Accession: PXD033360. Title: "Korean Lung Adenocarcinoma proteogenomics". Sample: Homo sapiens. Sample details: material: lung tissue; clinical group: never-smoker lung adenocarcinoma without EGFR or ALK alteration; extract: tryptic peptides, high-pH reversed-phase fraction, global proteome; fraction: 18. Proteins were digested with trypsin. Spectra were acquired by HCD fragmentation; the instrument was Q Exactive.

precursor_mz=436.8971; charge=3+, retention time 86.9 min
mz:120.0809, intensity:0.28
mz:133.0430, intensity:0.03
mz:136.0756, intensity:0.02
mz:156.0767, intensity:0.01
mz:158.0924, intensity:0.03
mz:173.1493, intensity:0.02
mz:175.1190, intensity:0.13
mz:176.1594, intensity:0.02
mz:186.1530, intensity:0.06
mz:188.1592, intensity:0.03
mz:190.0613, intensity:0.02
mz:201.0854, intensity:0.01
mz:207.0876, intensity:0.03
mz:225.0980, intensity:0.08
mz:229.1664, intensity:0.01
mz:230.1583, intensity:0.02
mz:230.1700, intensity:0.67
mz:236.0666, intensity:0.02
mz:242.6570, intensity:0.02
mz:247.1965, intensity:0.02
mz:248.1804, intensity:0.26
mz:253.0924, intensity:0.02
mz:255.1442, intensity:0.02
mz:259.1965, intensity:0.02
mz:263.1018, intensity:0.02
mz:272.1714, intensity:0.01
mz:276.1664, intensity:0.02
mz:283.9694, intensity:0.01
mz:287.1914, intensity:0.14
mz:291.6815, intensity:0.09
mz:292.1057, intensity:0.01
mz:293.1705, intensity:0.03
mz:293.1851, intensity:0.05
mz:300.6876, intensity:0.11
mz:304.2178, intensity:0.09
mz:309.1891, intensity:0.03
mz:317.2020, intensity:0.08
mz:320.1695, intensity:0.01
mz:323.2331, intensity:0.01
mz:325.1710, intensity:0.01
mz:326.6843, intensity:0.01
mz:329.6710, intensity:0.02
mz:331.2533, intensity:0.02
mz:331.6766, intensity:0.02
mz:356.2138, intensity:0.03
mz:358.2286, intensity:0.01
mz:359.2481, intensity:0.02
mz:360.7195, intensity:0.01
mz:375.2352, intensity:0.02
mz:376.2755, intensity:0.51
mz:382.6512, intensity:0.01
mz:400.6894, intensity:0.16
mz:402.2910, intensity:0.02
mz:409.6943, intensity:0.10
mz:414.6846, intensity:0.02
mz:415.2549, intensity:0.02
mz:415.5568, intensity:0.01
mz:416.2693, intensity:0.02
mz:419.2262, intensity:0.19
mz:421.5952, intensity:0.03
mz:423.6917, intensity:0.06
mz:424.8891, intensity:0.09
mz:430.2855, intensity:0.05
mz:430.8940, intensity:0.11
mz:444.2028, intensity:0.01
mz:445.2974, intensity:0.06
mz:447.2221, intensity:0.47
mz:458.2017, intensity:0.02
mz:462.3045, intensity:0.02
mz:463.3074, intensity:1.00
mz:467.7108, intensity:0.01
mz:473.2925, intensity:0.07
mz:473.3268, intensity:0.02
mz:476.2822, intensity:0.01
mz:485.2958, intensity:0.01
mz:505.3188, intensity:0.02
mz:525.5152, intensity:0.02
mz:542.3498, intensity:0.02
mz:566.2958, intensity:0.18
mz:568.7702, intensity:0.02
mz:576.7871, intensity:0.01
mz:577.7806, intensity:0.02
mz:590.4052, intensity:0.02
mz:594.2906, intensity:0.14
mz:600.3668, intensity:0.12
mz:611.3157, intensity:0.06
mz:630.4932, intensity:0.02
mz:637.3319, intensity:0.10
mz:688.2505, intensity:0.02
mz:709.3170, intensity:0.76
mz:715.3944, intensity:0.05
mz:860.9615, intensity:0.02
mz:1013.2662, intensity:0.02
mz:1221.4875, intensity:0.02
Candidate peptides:
1. (tmt)-GC(cam)FDHSK(tmt): 99%
Modified residues: a TMT 6/10/11-plex tag on the N-terminus, carbamidomethylation on C2 and a TMT 6/10/11-plex tag on K7; Formula: C51[13C]8H91N13[15N]2O16S; Mass error: -0.3 ppm; Explained intensity: 70%; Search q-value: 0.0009; Taxon: Homo sapiens; Observed mass: 1307.669 Da; Residues the ladder does not order: none
Fragment assignments:
463.3074 → y2
709.3170 → b4
230.1700 → intact tag
376.2755 → y1
447.2221 → b2
120.0809 → imm(F)
419.2262 → a2
566.2958 → a3
287.1914 → b1
594.2906 → b3
600.3668 → y3
300.6876 → y3++
430.8940 → precursor-H2O+++
291.6815 → y3-H2O++
225.0980 → internal-HS
445.2974 → y2-H2O
423.6917 → b5++
715.3944 → y4
133.0430 → imm(C(cam))
207.0876 → internal-HS-H2O
414.6846 → b5-H2O++
253.0924 → internal-DH
458.2017 → b6-H2O++
359.2481 → y1-NH3
259.1965 → a1
263.1018 → internal-FD